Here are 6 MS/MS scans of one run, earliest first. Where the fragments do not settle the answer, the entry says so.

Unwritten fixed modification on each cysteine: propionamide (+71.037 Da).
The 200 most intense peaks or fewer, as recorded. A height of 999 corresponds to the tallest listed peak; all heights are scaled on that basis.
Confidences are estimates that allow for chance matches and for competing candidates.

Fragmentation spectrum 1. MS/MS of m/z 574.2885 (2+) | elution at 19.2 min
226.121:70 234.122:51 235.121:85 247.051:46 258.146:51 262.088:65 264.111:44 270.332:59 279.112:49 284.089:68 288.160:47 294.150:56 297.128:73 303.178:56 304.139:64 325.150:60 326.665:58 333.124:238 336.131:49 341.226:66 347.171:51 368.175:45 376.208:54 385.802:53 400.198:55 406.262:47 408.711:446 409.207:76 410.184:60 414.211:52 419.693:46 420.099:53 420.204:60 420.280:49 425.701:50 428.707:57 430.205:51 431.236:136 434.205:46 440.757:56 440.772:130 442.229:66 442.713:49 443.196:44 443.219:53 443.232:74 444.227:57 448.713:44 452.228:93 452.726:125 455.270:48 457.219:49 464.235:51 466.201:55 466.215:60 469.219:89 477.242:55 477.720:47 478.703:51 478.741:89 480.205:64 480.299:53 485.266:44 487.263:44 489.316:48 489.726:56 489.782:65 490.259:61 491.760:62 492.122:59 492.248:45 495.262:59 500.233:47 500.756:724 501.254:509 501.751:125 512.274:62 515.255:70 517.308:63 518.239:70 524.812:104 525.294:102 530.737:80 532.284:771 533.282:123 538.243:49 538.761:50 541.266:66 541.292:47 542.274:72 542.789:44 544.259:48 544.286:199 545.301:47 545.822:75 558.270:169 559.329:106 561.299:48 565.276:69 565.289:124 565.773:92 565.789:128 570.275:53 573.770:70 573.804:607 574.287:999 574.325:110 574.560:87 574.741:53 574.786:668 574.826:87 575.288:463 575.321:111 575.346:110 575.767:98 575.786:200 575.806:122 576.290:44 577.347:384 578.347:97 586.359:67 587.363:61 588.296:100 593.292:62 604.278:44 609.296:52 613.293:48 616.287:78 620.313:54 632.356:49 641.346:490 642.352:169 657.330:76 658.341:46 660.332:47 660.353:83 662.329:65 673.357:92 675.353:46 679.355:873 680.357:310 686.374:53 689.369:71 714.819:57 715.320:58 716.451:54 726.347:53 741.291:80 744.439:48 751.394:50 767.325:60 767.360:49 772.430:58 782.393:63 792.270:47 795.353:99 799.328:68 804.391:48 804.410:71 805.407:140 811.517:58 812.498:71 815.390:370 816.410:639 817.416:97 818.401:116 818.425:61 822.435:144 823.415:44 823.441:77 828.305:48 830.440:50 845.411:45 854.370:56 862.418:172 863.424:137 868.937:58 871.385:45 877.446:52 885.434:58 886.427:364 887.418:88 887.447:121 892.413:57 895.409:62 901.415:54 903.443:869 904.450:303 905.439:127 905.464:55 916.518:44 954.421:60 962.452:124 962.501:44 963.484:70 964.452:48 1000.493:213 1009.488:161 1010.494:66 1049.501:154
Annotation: y2 +QR (303.18), y3 +Q (431.24), y4 +T (532.28), y5 +F (679.36), y6 +H (816.41), y6^2 (408.71), y7 +S (903.44), y7^2 (452.23), y8 +P (1000.49), y8^2 (500.76), b4 (469.22), b5 +F (616.29), y3-17 (414.21), y4-17 (515.26), y5-17 (662.33), y6-17^2 (400.20), y7-18 (885.43), y7-18^2 (443.22), a5 (588.30), precursor-18^2 (565.28), precursor-17^2 (565.77), precursor^2 (574.29), y8^2+i (501.25), y8^2+2i (501.75), y5+i (680.36), y6+i (817.42), y6+2i (818.43), y7+i (904.45)
Likeliest peptide: FPSHFTQQR (confident)
Chemical formula: C52H74N16O14
Calculated monoisotopic mass: 1146.5570 Da
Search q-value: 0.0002
Protein: E3 ubiquitin-protein ligase HUWE1 (HUWE1, Q7Z6Z7)
Position in protein: 3347-3355
Species: Homo sapiens
Neutral mass: 1146.562 Da
Residues whose order the peaks leave open: Q8-R9

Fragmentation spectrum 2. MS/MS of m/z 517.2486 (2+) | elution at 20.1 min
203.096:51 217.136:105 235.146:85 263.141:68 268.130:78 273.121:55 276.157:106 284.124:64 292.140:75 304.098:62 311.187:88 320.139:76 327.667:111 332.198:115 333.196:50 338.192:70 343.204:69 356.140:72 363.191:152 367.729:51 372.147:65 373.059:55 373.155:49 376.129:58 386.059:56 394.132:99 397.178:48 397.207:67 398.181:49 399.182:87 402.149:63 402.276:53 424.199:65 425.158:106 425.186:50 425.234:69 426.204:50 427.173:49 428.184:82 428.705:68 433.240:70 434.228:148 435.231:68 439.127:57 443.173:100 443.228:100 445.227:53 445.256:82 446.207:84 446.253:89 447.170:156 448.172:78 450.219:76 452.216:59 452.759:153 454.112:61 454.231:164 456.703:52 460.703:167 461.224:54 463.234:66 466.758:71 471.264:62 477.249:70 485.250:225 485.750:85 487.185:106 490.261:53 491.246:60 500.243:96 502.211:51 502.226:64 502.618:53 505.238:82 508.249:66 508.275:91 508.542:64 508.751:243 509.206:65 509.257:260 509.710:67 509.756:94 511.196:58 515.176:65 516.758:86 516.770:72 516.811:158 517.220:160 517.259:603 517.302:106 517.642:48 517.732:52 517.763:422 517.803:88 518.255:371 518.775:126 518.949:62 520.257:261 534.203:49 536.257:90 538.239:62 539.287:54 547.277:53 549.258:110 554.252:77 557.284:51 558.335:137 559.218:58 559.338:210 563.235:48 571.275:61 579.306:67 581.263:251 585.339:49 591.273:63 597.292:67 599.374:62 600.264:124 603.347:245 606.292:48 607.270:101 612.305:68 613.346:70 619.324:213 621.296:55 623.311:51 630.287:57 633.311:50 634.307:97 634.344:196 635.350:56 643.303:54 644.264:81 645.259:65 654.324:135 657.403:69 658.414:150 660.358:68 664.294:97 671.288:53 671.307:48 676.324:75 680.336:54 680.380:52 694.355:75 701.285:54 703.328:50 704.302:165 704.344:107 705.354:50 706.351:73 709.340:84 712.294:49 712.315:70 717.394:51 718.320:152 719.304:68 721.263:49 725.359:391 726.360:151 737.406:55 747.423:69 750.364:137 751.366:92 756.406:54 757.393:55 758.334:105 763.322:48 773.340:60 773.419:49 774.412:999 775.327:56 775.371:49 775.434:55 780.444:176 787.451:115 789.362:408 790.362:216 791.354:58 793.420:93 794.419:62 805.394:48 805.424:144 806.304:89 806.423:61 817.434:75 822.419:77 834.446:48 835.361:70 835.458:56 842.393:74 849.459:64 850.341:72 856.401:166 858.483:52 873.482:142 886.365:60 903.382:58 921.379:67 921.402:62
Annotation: y2 +KE (276.16), y3 +S (363.19), y4 +A (434.23), y5 +M[+15.9949] (581.26), y6 +H (718.32), y7 +A (789.36), y8^2 +M (460.70), b5 (600.26), b6 +A (671.31), b7 +S (758.33), y6-64 (654.32), y6-17 (701.29), y7-64 (725.36), y8-64 (856.40), y8-17 (903.38), y8-64^2 (428.71), a2 (217.14), precursor-64^2 (485.25), precursor-18^2 (508.25), y4+i (435.23), precursor-64^2+i (485.75), y7-64+i (726.36), y7+i (790.36)
Likeliest peptide: LMAHM[+15.9949]ASKE (fairly confident)
Chemical formula: C42H72N12O14S2
Calculated monoisotopic mass: 1032.4732 Da
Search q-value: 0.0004
Protein: Glyceraldehyde-3-phosphate dehydrogenase (GAPDH, P04406)
Position in protein: 327-335
Species: Homo sapiens
Neutral mass: 1032.483 Da
Residues whose order the peaks leave open: K8-E9

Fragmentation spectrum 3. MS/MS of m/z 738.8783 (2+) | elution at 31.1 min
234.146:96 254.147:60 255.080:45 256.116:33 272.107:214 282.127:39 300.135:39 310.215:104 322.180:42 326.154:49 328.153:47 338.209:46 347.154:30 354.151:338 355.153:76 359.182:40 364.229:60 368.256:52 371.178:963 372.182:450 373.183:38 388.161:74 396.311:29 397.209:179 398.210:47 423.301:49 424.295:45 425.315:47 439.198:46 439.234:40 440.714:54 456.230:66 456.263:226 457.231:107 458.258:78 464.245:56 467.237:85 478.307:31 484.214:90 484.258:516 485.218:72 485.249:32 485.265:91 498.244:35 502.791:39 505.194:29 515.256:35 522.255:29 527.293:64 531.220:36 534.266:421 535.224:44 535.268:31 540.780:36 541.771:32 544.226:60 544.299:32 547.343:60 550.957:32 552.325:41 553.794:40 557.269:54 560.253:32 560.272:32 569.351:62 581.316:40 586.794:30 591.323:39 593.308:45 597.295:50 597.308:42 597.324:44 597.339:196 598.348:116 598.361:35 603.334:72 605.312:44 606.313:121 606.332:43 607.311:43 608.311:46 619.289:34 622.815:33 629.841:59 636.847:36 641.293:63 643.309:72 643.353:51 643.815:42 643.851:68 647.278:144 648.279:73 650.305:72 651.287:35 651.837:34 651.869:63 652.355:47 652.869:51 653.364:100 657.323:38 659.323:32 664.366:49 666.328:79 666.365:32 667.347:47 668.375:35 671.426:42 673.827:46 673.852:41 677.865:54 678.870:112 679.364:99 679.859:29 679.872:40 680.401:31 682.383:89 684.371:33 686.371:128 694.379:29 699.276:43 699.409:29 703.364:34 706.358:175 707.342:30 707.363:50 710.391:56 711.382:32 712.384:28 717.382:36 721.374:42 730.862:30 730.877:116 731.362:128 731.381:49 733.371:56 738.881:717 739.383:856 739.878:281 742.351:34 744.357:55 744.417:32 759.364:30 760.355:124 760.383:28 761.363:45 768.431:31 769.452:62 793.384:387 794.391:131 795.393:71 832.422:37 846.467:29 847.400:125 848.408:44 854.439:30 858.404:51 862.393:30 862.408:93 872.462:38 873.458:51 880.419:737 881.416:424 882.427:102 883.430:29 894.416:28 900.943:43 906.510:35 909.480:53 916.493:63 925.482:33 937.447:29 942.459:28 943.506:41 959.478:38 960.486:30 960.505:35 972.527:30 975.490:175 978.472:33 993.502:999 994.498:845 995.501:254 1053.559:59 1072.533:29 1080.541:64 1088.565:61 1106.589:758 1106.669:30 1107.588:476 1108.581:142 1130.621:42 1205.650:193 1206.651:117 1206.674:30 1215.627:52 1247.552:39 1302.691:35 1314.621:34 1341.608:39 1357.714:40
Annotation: y2 +SK (234.15), y3 +Y (397.21), y4 +H (534.27), y5 +A (605.31), y6 +T (706.36), y7 +S (793.38), y8 +S (880.42), y8^2 (440.71), y9 +I (993.50), y10 +I (1106.59), y10^2 (553.79), y11 +V (1205.65), y11^2 (603.33), y12 +P (1302.69), y12^2 (651.87), b2 +CP (272.11), b3 +V (371.18), b4 +I (484.26), b5 +I (597.34), b6 +S (684.37), b8 +ST (872.46), b9 +A (943.51), b10 +H (1080.54), b10^2 (540.78), y8-18 (862.41), y9-18 (975.49), y10-18 (1088.57), y12-17^2 (643.35), b6-18 (666.37), b8-18 (854.44), b9-18 (925.48), a4 (456.26), a5 (569.35), precursor^2 (738.88), internal PVI (310.22), internal HYS (388.16), internal PVII (423.30), b3+i (372.18), b3+2i (373.18), y3+i (398.21), b4+i (485.27), y4+i (535.27), b5+i (598.35), y12-17^2+i (643.85), y6+i (707.36), precursor^2+i (739.38), y7+i (794.39), y7+2i (795.39), y8+i (881.42), y8+2i (882.43), y8+3i (883.43), y9+i (994.50), y9+2i (995.50), y10+i (1107.59), y11+i (1206.65)
Likeliest peptide: CPVIISSTAHYSK (confident)
Chemical formula: C65H105N17O20S
Calculated monoisotopic mass: 1475.7443 Da
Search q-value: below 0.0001
Protein: Threonine synthase-like 1 (THNSL1, Q8IYQ7)
Position in protein: 658-670
Species: Homo sapiens
Neutral mass: 1475.742 Da
Residues whose order the peaks leave open: S12-K13

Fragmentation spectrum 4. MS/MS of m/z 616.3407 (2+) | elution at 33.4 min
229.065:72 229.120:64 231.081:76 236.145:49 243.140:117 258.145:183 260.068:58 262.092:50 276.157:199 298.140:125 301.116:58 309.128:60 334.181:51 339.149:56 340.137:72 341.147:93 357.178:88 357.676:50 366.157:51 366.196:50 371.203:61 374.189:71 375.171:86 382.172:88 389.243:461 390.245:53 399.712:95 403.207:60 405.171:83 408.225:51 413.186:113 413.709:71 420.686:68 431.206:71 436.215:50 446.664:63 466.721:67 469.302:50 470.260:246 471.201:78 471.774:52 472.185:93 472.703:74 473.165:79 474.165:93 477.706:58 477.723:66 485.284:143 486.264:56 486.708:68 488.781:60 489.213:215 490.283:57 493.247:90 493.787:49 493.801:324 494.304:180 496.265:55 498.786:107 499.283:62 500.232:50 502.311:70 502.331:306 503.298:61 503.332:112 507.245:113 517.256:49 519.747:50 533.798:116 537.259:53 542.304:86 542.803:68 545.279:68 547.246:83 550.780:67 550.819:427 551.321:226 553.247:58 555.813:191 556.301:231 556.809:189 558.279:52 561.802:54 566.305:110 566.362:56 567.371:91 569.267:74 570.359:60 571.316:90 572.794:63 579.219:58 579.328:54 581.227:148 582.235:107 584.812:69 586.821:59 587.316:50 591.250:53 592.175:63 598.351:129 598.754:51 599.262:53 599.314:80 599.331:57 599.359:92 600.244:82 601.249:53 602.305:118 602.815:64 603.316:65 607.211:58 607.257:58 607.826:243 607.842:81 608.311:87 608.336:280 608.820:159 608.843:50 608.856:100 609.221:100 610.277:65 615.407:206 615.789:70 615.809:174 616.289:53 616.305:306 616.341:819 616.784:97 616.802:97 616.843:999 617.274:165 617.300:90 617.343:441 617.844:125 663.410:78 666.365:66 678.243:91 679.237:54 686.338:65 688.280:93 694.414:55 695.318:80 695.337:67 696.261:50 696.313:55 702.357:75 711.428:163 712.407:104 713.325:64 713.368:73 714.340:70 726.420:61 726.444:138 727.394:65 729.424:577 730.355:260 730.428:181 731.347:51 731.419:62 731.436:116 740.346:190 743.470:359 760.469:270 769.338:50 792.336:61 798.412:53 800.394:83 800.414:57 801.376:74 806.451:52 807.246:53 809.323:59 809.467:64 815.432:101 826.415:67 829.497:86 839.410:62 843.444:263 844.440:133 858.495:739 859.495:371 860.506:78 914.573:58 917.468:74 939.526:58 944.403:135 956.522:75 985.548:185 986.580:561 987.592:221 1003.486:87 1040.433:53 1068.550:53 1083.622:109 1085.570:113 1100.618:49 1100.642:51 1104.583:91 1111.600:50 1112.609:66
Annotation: y2 +EK (276.16), y3 +L (389.24), y4 +L (502.33), y6 +QI (743.47), y7 +D (858.50), y8 +K (986.58), y8^2 (493.80), y9 +N (1100.64), y9^2 (550.82), b3 +MNK (374.19), b4 +D (489.21), b6 +QI (730.36), b7 +L (843.44), b8 +L (956.52), b9 +E (1085.57), y2-18 (258.15), y6-17 (726.44), y8-17^2 (485.28), y9-17 (1083.62), y9-17^2 (542.30), b2-17 (229.07), b4-18 (471.20), b4-17 (472.19), b5-18 (599.26), b5-17 (600.24), b6-17 (713.33), b7-17 (826.42), b7-17^2 (413.71), b8-17^2 (470.26), b9-17 (1068.55), precursor-17^2 (607.83), precursor^2 (616.34), internal DQI (357.18), internal ILLE (469.30), y3+i (390.25), y8^2+i (494.30), y4+i (503.33), y9-17^2+i (542.80), y9^2+i (551.32), b5-17+i (601.25), precursor^2+i (616.84), precursor^2+2i (617.34), precursor^2+3i (617.84), b7+i (844.44), y7+i (859.50), y7+2i (860.51), y8+i (987.59)
Likeliest peptide: MNKDQILLEK (confident)
Chemical formula: C53H94N14O17S
Calculated monoisotopic mass: 1230.6642 Da
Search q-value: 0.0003
Protein: Septin-2 (SEPTIN2, Q15019)
Position in protein: 316-325
Species: Homo sapiens
Neutral mass: 1230.667 Da
Residues whose order the peaks leave open: Q5-I6

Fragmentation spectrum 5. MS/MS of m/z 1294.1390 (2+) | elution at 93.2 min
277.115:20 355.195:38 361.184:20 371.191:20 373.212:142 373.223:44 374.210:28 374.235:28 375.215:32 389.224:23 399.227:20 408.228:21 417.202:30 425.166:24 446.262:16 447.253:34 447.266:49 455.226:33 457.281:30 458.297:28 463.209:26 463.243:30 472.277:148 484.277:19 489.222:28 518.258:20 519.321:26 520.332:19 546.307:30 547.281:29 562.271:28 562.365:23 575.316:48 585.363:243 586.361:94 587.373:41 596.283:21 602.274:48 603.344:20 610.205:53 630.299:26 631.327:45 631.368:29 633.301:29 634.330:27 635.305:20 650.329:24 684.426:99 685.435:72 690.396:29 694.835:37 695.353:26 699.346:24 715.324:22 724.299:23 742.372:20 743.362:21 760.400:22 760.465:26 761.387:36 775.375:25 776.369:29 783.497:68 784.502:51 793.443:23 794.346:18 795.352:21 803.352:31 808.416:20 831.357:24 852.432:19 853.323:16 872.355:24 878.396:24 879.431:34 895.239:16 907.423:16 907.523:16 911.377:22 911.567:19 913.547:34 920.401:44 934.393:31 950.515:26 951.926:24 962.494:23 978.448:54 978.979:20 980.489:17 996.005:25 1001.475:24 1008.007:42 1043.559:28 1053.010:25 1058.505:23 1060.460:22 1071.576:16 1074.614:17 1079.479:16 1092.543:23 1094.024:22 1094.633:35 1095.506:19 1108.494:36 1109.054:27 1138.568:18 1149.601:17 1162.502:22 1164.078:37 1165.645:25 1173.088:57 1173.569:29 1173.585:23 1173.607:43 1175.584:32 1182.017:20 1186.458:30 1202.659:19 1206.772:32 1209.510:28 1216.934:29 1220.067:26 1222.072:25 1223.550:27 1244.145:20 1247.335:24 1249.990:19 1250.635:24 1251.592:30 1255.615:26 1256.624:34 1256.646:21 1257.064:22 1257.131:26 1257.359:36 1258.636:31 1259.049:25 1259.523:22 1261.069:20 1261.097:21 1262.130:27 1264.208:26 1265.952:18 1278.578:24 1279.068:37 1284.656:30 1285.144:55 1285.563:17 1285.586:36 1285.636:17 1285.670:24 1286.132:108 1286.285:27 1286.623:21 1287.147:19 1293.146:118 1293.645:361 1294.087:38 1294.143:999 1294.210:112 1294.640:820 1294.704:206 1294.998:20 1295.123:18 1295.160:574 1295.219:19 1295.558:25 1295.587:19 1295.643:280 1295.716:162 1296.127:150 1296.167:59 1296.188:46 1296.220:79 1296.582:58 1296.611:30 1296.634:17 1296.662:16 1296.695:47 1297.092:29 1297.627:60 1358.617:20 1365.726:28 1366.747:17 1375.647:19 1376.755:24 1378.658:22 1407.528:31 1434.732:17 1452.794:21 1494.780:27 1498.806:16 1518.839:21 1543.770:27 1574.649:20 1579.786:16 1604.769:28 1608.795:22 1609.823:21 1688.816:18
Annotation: y3 +EPK (373.21), y4 +V (472.28), y5 +L (585.36), y6 +V (684.43), y7 +V (783.50), y8 +Q (911.57), y9 +Y (1074.61), y10 +Q (1202.66), y11 +Y (1365.73), y12 +Q[+0.9840] (1494.78), y13 +D (1609.82), y16^2 +EM[+15.9949]A (978.98), y18^2 +LF (1109.05), y19^2 +Q (1173.09), b3 +LEQ (371.19), b4 +L (484.28), b6 +FE (760.40), b7 +M[+15.9949] (907.42), b8 +A (978.45), y3-18 (355.20), y19-18^2 (1164.08), b6-18 (742.37), b6-17 (743.36), a7 (879.43), precursor-64^2 (1262.13), precursor-18^2 (1285.14), precursor^2 (1294.14), internal EQLF (518.26), y6+i (685.44), y7+i (784.50), y19^2+i (1173.59), precursor-18^2+i (1285.64), precursor^2+i (1294.64)
Likeliest peptide: LEQLFEM[+15.9949]ADQ[+0.9840]YQYQVVLVEPK (leaning); or LEQLFEM[+15.9949]ADQYQ[+0.9840]YQVVLVEPK (doubtful); or LEQLFEM[+15.9949]ADQYQYQ[+0.9840]VVLVEPK (doubtful)
Protein: 2',3'-cyclic-nucleotide 3'-phosphodiesterase (CNP, P09543)
Position in protein: 131-151
Species: Homo sapiens
Neutral mass: 2586.263 Da

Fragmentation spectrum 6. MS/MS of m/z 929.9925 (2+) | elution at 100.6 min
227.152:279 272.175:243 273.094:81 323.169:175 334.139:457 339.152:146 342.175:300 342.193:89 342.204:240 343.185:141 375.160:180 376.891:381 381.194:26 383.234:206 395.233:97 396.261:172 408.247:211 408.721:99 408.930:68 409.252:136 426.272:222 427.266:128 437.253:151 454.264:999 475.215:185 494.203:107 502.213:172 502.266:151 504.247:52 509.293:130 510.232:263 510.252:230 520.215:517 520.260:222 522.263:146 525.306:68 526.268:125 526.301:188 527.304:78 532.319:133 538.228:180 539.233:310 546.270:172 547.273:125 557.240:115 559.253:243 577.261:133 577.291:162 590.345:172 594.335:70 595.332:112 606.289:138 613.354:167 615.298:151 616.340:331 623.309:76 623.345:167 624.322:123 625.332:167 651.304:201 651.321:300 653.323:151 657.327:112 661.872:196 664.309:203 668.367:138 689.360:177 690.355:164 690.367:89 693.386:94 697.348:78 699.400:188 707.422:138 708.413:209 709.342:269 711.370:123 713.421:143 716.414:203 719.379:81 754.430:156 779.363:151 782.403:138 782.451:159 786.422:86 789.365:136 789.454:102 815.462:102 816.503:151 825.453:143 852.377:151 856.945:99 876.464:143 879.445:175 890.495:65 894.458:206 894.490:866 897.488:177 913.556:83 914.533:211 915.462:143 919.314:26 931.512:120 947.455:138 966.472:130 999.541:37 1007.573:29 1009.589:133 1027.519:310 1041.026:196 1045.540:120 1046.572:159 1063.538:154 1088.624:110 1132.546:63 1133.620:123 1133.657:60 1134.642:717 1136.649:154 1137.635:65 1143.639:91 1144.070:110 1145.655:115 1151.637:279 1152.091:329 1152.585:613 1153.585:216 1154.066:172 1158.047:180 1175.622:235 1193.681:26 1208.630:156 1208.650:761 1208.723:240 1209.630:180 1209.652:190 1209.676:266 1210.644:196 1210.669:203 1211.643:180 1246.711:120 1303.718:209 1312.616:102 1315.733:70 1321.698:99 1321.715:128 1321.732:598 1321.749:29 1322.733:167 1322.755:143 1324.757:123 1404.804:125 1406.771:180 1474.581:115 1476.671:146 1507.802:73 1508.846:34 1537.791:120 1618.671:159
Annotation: y3 +TFK (395.23), y4 +D (510.25), y5 +L (623.35), y8 +LAS (894.49), y9 +I (1007.57), y11 +GS (1151.64), y12 +G (1208.65), y13 +I (1321.73), y14 +W (1507.80), b4 (538.23), b5 +I (651.32), b8 +GGS (852.38), y8-18 (876.46), y11-18 (1133.62), y13-18 (1303.72), b3-18 (334.14), b4-18 (520.22), b9-18 (947.46), a4 (510.23), y12+i (1209.65), y13+i (1322.73)
Likeliest peptide: YSTWIGGSILASLDTFK (fairly confident)
Chemical formula: C87H131N19O26
Calculated monoisotopic mass: 1857.9513 Da
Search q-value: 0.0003
Neutral mass: 1857.970 Da
Residues whose order the peaks leave open: Y1-T3, G7-S8, L10-S12, T15-K17

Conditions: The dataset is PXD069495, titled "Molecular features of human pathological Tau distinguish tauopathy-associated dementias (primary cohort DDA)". Taxon: Homo sapiens. Conditions of this sample: material: cerebral cortex; clinical group: chronic traumatic encephalopathy; extract: sarkosyl-insoluble fraction. Protease for the digest: trypsin. For these measurements the instrument was timsTOF Pro.